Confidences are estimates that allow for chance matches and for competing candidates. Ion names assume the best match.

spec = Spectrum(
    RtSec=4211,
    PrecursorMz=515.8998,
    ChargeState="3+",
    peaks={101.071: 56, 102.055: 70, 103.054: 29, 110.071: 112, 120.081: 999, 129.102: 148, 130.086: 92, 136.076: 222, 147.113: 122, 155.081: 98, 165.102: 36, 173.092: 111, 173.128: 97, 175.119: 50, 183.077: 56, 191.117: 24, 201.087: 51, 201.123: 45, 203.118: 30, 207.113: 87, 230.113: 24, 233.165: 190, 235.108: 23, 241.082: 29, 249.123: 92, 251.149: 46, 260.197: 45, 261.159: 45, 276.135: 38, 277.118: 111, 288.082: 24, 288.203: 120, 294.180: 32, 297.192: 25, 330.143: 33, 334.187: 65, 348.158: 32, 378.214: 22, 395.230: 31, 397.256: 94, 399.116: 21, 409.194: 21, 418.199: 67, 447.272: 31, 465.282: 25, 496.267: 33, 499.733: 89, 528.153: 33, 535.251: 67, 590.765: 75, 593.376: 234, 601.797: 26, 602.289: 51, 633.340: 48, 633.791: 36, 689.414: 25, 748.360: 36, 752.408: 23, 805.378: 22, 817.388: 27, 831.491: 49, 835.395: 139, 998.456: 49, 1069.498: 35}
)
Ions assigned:
147.113	y1
294.180	y2
395.230	y3
633.340	y5
748.360	y6
835.395	y7
418.199	y7 2+
998.456	y8
499.733	y8 2+
1069.498	y9
535.251	y9 2+
201.087	b2
348.158	b3
129.102	y1-H2O
130.086	y1-NH3
817.388	y7-H2O
409.194	y7-H2O 2+
590.765	y10-H2O 2+
183.077	b2-H2O
330.143	b3-H2O
102.055	a1
173.092	a2
207.113	int(AY-CO)
235.108	int(AY)
249.123	int(TF)
277.118	int(FE)
110.071	H immonium
120.081	F immonium
136.076	Y immonium
Peptide matches:
1. EAFEAYSDHTTFK (prob. 0.99)
Precursor mass error: -0.5 ppm; Intensity explained: 63%; Cleavages seen: 10 of 12; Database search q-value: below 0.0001; Protein's organism: Mus musculus; Precursor neutral mass: 1544.678 Da; Stretches of unproven order: E1-A2, H9-T10

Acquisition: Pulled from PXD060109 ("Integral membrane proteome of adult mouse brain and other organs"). Sample organism: Mus musculus. Label-free quantitative proteomics of integral membrane fractions from brain and other organs of adult wild-type mice, used to compare the abundance of calcium transport systems (PMCA, NCX, SERCA) across tissues. There is one run per tissue. Conditions of this sample: genotype: wild type; material: kidney; extract: integral membrane fraction (carbonate-extracted); time: adult. Proteins were digested with trypsin.